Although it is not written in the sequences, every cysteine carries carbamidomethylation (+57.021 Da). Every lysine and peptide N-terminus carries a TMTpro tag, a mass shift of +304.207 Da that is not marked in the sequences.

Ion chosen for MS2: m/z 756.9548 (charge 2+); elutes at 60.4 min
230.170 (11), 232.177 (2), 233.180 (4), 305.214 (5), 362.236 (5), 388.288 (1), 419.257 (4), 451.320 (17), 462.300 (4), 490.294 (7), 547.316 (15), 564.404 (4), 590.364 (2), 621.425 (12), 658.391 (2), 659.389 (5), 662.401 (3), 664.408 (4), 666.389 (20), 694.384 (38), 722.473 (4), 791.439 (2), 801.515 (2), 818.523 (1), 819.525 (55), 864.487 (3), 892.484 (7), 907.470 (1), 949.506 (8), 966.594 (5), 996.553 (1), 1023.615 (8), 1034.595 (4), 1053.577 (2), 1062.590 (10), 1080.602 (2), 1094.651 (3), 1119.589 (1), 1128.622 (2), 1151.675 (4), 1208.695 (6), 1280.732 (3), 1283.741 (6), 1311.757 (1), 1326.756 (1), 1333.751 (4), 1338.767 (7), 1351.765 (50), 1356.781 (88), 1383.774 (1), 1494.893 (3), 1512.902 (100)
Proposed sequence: GGAGFPTGLK
Confidence in the match: 0.99
Runners-up: none in contention
Modifications: only the fixed ones | Chemical formula: C57[13C]14H115N13[15N]4O18 | Theoretical neutral mass: 1511.8957 Da | Intensity explained: 61% | From protein: NADH dehydrogenase [ubiquinone] flavoprotein 1, mitochondrial (Ndufv1, A0A8I6ALF5) | Protein's organism: Rattus norvegicus | Neutral mass: 1511.895 Da
Fragment ions: {"y1": 451.320, "y2": 564.404, "y3": 621.425, "y4": 722.473, "y5": 819.525, "y6": 966.594, "y7": 1023.615, "y8": 1094.651, "y9": 1151.675, "b1": 362.236, "b2": 419.257, "b3": 490.294, "b4": 547.316, "b5": 694.384, "b6": 791.439, "b7": 892.484, "b8": 949.506, "b9": 1062.590, "y5-H2O": 801.515, "a3": 462.300, "a5": 666.389, "a7": 864.487, "a9": 1034.595, "precursor": 1512.902, "tag ion": 305.214}

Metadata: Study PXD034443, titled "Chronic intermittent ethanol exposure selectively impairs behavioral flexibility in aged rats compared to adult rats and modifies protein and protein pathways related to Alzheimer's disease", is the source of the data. The sample was taken from Rattus norvegicus. The sample: material: hippocampus; time: young adult (8 weeks old at start); tmt mix: ethanol gavage and water gavage rats; fraction: 14. The proteins underwent trypsin digestion. The instrument in this experiment was Q Exactive HF.